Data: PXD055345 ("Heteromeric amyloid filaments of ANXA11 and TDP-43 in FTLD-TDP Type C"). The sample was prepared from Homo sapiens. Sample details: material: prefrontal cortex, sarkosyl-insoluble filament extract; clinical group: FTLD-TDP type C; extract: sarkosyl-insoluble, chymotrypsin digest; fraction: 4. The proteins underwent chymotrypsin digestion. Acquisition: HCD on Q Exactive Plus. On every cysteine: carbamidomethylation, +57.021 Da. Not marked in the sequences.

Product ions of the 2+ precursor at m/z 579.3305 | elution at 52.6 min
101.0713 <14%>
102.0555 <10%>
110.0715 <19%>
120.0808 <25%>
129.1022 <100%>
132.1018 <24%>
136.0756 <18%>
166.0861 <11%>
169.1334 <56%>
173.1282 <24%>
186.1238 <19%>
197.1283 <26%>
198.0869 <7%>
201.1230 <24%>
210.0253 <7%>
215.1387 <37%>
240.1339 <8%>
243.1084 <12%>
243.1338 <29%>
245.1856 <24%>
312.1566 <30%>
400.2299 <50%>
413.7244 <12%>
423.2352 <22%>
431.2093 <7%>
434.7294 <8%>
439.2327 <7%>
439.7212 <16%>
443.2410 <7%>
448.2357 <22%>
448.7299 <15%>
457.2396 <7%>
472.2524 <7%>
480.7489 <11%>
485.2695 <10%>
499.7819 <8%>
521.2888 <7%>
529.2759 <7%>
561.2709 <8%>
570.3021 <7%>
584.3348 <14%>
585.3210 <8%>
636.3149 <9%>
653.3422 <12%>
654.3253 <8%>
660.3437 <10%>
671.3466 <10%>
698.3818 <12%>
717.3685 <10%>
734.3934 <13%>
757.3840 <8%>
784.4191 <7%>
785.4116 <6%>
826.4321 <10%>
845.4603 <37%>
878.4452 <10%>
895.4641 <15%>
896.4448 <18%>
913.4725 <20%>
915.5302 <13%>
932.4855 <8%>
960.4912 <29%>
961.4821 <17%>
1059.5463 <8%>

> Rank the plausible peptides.
LEKNVNQSLL (near certain, 99%)

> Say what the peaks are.
132.1018 (y1+), 245.1856 (y2+), 915.5302 (y8+), 243.1338 (b2+), 485.2695 (b4+), 584.3348 (b5+), 698.3818 (b6+), 413.7244 (b7++), 913.4725 (b8+), 457.2396 (b8++), 895.4641 (b8-H2O+), 896.4448 (b8-NH3+), 448.2357 (b8-H2O++), 448.7299 (b8-NH3++), 215.1387 (a2+), 101.0713 (Imm-Q), 102.0555 (Imm-E)